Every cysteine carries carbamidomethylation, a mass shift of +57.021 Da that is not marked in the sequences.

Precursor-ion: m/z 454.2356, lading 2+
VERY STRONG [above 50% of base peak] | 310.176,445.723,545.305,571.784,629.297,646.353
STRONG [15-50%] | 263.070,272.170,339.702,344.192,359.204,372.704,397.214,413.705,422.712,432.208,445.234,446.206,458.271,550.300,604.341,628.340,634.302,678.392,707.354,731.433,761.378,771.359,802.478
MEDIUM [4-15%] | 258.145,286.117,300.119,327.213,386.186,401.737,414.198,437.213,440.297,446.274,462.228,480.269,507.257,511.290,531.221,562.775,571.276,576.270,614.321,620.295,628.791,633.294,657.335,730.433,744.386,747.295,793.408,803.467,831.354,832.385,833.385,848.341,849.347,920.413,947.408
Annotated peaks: 550.300 y4, 678.392 y5 +K, 339.702 y5++, 793.408 y6 +D, 397.214 y6++, 633.294 b5, 258.145 y2-NH3, 445.234 prec-H2O++, 445.723 prec-NH3++
Possible sequences:
- NDKFQQK (55%)
Neutral mass: 906.457 Da

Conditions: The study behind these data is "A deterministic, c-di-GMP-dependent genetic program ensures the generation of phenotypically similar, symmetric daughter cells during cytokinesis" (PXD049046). Sample origin: Myxococcus xanthus. Experimental condition: material: cells; treatment: biotin 100 µM and cephalexin 35 µg/ml; time: 4 h; medium: 1% CTT liquid medium; extract: streptavidin enrichment of biotinylated proteins, on-bead tryptic digest. The digestion used trypsin. Setup: Orbitrap Exploris 480, HCD.